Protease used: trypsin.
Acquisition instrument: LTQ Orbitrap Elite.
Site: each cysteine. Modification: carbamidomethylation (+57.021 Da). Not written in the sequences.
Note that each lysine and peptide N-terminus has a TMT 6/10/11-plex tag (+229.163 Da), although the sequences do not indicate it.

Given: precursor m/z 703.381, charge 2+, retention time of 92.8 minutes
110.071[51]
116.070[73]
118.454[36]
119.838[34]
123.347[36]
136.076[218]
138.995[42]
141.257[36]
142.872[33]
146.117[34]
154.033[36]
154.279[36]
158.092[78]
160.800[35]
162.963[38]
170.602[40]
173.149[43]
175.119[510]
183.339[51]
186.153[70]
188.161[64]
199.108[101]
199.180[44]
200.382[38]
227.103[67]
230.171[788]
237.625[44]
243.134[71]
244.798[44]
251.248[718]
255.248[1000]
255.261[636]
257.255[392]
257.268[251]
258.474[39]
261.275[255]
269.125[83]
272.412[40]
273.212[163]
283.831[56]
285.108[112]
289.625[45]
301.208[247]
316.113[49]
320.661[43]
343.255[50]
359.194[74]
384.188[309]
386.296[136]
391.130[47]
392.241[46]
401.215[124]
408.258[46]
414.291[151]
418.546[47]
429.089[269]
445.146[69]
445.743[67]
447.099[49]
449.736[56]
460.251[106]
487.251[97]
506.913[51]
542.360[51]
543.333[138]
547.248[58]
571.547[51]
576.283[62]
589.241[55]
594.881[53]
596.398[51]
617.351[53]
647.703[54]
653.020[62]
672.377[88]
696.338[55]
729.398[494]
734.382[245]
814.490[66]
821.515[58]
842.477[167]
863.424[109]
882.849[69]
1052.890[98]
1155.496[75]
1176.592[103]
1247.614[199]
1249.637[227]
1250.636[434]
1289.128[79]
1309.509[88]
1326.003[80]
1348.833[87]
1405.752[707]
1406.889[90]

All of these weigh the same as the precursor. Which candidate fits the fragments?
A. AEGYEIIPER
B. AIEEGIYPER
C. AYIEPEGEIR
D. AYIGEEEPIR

B, which is AIEEGIYPER.

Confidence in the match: very strong, 99%
Ions assigned: 175.119 y1, 401.215 y3, 734.382 y6, 863.424 y7, 301.208 b1, 414.291 b2, 543.333 b3, 672.377 b4, 729.398 b5, 842.477 b6, 158.092 y1-NH3, 384.188 y3-NH3, 547.248 y4-NH3, 273.212 a1, 386.296 a2, 814.490 a6, 1405.752 precursor, 316.113 int. EEG, 136.076 imm(Y), 230.171 whole tag